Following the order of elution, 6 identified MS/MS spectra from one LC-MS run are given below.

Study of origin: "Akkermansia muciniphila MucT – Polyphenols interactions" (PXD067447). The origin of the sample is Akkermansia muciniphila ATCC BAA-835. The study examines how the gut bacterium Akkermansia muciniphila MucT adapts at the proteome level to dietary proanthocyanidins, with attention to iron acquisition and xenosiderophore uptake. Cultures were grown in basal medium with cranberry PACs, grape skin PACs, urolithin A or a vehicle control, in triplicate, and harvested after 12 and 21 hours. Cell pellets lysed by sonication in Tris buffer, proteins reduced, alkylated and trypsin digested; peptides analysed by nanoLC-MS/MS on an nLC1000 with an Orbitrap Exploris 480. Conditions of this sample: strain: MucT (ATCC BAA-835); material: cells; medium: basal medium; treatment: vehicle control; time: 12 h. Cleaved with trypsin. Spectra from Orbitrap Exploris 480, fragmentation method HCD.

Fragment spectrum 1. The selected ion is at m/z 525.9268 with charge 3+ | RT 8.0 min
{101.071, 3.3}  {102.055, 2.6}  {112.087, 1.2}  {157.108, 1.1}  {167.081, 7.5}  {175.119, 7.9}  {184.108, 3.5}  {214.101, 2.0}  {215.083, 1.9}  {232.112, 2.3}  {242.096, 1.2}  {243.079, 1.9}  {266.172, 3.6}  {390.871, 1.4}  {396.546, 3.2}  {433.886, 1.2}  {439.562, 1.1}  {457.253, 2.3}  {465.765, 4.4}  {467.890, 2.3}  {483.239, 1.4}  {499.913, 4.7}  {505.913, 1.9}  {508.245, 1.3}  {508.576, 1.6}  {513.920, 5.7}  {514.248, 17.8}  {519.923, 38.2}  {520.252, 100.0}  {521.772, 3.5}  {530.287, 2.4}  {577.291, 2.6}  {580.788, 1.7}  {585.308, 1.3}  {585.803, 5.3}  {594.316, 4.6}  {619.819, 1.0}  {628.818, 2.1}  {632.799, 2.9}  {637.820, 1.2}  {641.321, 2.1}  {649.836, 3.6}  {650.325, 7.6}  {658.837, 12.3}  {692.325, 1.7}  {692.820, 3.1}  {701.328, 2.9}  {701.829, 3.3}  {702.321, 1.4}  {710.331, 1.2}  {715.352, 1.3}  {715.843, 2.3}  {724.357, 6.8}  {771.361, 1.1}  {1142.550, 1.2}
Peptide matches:
- QMEQENRESLRR [confident, 99%]
Backbone bonds with an ion: 7 of 11
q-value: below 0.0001
Peak assignments:
| m/z | ion |
|---|---|
| 101.071 | a1 |
| 102.055 | immonium E |
| 112.087 | immonium R-NH3 |
| 157.108 | y1-H2O |
| 175.119 | y1 |
| 232.112 | a2 |
| 242.096 | b2-H2O |
| 243.079 | b2-NH3 |
| 266.172 | y4²⁺ |
| 396.546 | y9³⁺ |
| 439.562 | y10³⁺ |
| 457.253 | y7-NH3²⁺ |
| 465.765 | y7²⁺ |
| 483.239 | y11³⁺ |
| 519.923 | p-H2O³⁺ |
| 520.252 | p-NH3³⁺ |
| 521.772 | y8-NH3²⁺ |
| 530.287 | y8²⁺ |
| 585.308 | y9-H2O²⁺ |
| 585.803 | y9-NH3²⁺ |
| 594.316 | y9²⁺ |
| 649.836 | y10-H2O²⁺ |
| 650.325 | y10-NH3²⁺ |
| 658.837 | y10²⁺ |
| 692.325 | b11-H2O²⁺ |
| 692.820 | b11-NH3²⁺ |
| 701.328 | b11²⁺ |
| 701.829 | b11²⁺ iso1 |
| 715.352 | y11-H2O²⁺ |
| 715.843 | y11-NH3²⁺ |
| 724.357 | y11²⁺ |

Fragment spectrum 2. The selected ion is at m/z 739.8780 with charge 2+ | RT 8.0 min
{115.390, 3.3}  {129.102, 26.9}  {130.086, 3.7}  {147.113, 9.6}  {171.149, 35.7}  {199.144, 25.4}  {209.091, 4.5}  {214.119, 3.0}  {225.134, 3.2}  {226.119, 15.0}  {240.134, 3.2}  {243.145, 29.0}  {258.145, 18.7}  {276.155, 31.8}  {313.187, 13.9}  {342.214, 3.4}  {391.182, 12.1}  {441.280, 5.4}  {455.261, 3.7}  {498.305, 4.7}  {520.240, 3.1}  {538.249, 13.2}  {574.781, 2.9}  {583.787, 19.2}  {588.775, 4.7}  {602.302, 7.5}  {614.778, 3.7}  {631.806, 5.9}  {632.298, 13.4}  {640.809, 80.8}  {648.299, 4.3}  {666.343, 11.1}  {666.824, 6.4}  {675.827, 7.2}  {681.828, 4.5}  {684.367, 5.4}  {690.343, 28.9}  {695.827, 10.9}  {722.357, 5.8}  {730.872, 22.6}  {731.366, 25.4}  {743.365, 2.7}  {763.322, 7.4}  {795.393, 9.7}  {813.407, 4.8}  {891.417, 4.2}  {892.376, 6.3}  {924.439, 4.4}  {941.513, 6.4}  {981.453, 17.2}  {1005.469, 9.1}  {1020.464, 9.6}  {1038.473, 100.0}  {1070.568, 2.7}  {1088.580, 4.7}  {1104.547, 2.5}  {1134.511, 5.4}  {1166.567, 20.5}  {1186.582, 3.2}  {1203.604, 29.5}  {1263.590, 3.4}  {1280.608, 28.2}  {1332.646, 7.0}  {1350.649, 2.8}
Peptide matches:
- VVNKGGEEKFDEK [confident, 99%]
Backbone bonds with an ion: 12 of 12
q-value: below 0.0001
Peak assignments:
| m/z | ion |
|---|---|
| 129.102 | y1-H2O |
| 130.086 | y1-NH3 |
| 147.113 | y1 |
| 171.149 | a2 |
| 199.144 | b2 |
| 214.119 | int(VN) |
| 243.145 | int(NK) |
| 258.145 | y2-H2O |
| 276.155 | y2 |
| 313.187 | b3 |
| 342.214 | int(VNK) |
| 391.182 | y3 |
| 441.280 | b4 |
| 498.305 | b5 |
| 520.240 | y4-H2O |
| 538.249 | y4 |
| 574.781 | y10-H2O²⁺ |
| 583.787 | y10²⁺ |
| 602.302 | b11²⁺ |
| 631.806 | y11-H2O²⁺ |
| 632.298 | y11-NH3²⁺ |
| 640.809 | y11²⁺ |
| 666.343 | y5 |
| 666.824 | b12²⁺ |
| 681.828 | y12-NH3²⁺ |
| 684.367 | b7 |
| 690.343 | y12²⁺ |
| 730.872 | p-H2O²⁺ |
| 731.366 | p-NH3²⁺ |
| 795.393 | y6 |
| 813.407 | b8 |
| 924.439 | y7 |
| 941.513 | b9 |
| 981.453 | y8 |
| 1020.464 | y9-H2O |
| 1038.473 | y9 |
| 1070.568 | b10-H2O |
| 1088.580 | b10 |
| 1166.567 | y10 |
| 1186.582 | b11-NH3 |
| 1203.604 | b11 |
| 1263.590 | y11-NH3 |
| 1280.608 | y11 |
| 1332.646 | b12 |

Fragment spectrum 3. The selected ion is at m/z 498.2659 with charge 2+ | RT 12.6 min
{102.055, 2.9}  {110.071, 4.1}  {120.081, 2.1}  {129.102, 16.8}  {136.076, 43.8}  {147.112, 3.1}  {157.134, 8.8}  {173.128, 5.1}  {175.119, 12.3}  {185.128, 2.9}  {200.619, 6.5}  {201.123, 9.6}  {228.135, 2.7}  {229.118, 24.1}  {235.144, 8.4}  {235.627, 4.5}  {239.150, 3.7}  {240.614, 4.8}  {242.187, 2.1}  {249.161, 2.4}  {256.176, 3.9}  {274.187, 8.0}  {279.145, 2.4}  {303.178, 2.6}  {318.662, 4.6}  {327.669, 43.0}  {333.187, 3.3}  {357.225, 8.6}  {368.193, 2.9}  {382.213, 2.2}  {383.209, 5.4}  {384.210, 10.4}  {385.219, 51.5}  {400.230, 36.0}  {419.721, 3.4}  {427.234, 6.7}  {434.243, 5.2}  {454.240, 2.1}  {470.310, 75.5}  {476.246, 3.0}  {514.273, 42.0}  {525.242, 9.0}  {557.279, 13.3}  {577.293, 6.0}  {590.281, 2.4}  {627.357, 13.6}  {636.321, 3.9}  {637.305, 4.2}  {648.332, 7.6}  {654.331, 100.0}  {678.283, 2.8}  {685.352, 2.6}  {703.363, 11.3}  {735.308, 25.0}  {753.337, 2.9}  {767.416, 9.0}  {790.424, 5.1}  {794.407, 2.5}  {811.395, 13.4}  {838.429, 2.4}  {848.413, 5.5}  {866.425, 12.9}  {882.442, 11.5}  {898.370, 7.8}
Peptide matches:
- IDIPSHTGR [confident, 99%]
Backbone bonds with an ion: 7 of 8
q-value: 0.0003
Peak assignments:
| m/z | ion |
|---|---|
| 110.071 | immonium H |
| 175.119 | y1 |
| 201.123 | a2 |
| 229.118 | b2 |
| 235.627 | y4²⁺ |
| 279.145 | y5²⁺ |
| 318.662 | y6-H2O²⁺ |
| 327.669 | y6²⁺ |
| 333.187 | y3 |
| 384.210 | y7²⁺ |
| 557.279 | y5 |
| 636.321 | y6-H2O |
| 637.305 | y6-NH3 |
| 654.331 | y6 |
| 767.416 | y7 |
| 882.442 | y8 |
Probably co-isolated: LKTSSGEYINPQR, 3+, precursor 498.26. Ions: b2 242.187, y2 303.178, y3 400.230, y4 514.273, y5 627.357, b7 703.363, y6 790.424, b8 866.425

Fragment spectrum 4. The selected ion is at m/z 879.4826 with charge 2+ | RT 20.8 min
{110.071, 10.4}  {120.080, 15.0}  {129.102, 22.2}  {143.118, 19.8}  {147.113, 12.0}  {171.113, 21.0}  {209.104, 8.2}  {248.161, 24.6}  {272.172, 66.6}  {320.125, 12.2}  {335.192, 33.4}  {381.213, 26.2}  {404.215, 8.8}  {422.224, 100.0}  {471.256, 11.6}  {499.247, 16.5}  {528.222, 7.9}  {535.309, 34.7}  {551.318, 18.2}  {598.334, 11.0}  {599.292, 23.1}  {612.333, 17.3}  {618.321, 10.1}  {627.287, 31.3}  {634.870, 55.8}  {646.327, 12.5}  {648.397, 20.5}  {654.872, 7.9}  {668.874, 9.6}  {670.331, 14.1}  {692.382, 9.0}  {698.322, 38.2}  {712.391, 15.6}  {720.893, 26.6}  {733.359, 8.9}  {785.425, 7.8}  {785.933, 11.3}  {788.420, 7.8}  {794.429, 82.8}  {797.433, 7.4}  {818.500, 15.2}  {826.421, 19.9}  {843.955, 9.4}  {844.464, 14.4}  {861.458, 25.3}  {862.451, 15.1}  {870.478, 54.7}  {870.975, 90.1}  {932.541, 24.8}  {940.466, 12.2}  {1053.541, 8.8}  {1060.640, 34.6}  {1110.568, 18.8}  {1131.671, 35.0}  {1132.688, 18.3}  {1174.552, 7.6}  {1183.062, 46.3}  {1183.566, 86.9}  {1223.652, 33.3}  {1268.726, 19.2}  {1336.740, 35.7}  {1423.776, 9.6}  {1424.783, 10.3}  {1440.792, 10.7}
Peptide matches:
- AVFGDHAKNGLLISSTK [confident, 99%]
Backbone bonds with an ion: 16 of 16
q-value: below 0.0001
Peak assignments:
| m/z | ion |
|---|---|
| 110.071 | immonium H |
| 120.080 | immonium F |
| 129.102 | y1-H2O |
| 143.118 | a2 |
| 147.113 | y1 |
| 171.113 | b2 |
| 209.104 | int(HA) |
| 248.161 | y2 |
| 320.125 | int(FGD) |
| 335.192 | y3 |
| 404.215 | y4-H2O |
| 422.224 | y4 |
| 499.247 | b10²⁺ |
| 535.309 | y5 |
| 599.292 | a6 |
| 612.333 | b12²⁺ |
| 627.287 | b6 |
| 634.870 | y12²⁺ |
| 648.397 | y6 |
| 668.874 | b13²⁺ |
| 670.331 | a7 |
| 692.382 | y13²⁺ |
| 698.322 | b7 |
| 712.391 | b14²⁺ |
| 720.893 | y14²⁺ |
| 785.425 | y15-H2O²⁺ |
| 785.933 | y15-H2O²⁺ iso1 |
| 794.429 | y15²⁺ |
| 797.433 | b16-H2O²⁺ |
| 818.500 | y8 |
| 826.421 | b8 |
| 843.955 | y16²⁺ |
| 844.464 | y16²⁺ iso1 |
| 870.478 | p-H2O²⁺ |
| 870.975 | p-NH3²⁺ |
| 932.541 | y9 |
| 940.466 | b9 |
| 1060.640 | y10 |
| 1110.568 | b11 |
| 1131.671 | y11 |
| 1223.652 | b12 |
| 1268.726 | y12 |
| 1336.740 | b13 |
| 1423.776 | b14 |
| 1424.783 | b14 iso1 |
| 1440.792 | y14 |

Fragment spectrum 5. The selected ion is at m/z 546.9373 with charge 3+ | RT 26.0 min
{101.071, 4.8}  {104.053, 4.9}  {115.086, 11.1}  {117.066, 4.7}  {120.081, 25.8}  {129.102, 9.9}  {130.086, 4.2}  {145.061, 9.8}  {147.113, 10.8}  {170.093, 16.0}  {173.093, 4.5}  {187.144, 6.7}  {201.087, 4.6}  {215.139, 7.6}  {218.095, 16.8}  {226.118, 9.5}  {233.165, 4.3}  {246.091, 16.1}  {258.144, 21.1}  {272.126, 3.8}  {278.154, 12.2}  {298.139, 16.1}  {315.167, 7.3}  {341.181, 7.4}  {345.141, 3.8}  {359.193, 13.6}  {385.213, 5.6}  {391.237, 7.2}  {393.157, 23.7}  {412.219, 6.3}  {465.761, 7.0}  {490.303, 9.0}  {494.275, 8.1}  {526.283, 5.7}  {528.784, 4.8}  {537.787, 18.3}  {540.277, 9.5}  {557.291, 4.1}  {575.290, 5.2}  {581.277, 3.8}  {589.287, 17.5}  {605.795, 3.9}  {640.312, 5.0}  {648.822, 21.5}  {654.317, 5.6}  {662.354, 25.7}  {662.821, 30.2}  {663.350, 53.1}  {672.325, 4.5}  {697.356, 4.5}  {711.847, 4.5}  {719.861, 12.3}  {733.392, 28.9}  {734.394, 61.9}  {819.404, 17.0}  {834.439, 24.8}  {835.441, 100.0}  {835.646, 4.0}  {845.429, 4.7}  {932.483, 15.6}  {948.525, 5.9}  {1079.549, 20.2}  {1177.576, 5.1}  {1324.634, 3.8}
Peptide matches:
- NMFIKEREEFPQA [fairly confident, 90%]
Backbone bonds with an ion: 4 of 12
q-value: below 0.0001
Peak assignments:
| m/z | ion |
|---|---|
| 101.071 | immonium Q |
| 104.053 | immonium M |
| 120.081 | immonium F |
| 201.087 | y2-NH3 |
| 218.095 | a2 |
| 246.091 | b2 |
| 298.139 | y3-NH3 |
| 315.167 | y3 |
| 393.157 | b3 |
| 589.287 | b9²⁺ |
| 662.821 | b10²⁺ |
| 697.356 | y11²⁺ |
| 1177.576 | b9 |
| 1324.634 | b10 |
Probably co-isolated: SGLTAGDVLMK, 2+, precursor 546.29. Ions: b2 145.061, y1 147.113, b3 258.144, y2 278.154, b4 359.193, y3 391.237, y4 490.303, y6 662.354, y7 733.392, y8 834.439

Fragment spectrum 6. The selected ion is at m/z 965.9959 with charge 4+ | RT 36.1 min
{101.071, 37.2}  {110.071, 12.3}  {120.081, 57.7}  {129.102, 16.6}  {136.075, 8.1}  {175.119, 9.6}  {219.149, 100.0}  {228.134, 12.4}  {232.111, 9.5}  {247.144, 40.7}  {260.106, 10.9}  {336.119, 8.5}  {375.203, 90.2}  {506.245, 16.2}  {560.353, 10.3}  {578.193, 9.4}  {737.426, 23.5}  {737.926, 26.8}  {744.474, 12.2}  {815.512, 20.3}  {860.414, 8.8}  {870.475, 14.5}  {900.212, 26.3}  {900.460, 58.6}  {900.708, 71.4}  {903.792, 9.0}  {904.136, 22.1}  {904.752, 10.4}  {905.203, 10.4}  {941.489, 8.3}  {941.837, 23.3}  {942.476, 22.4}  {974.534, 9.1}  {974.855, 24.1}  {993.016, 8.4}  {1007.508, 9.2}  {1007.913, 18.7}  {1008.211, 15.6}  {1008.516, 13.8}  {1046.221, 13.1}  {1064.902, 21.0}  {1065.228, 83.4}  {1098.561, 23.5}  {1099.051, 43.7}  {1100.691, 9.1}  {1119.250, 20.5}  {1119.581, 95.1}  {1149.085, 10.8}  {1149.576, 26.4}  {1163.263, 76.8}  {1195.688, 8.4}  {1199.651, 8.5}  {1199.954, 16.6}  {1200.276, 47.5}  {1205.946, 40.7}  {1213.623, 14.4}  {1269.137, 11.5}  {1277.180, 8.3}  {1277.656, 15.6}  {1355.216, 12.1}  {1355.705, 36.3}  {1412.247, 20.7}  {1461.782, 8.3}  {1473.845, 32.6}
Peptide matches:
- FVQMYGDVVLGVQKTPDEDHEPFETAIAAIKKER [fairly confident, 90%]
Backbone bonds with an ion: 16 of 33
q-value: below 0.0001
Peak assignments:
| m/z | ion |
|---|---|
| 101.071 | immonium Q |
| 110.071 | immonium H |
| 120.081 | immonium F |
| 136.075 | immonium Y |
| 175.119 | y1 |
| 219.149 | a2 |
| 247.144 | b2 |
| 336.119 | int(YGD) |
| 375.203 | b3 |
| 506.245 | b4 |
| 560.353 | y4 |
| 737.426 | y13²⁺ |
| 737.926 | y13²⁺ iso1 |
| 744.474 | y6 |
| 815.512 | y7 |
| 870.475 | y15²⁺ |
| 903.792 | y24³⁺ |
| 941.489 | y25³⁺ |
| 974.534 | y26³⁺ |
| 1064.902 | y29³⁺ |
| 1098.561 | y19²⁺ |
| 1100.691 | y10 |
| 1119.250 | y30³⁺ |
| 1149.085 | y20²⁺ |
| 1355.216 | y24²⁺ |
| 1473.845 | y13 |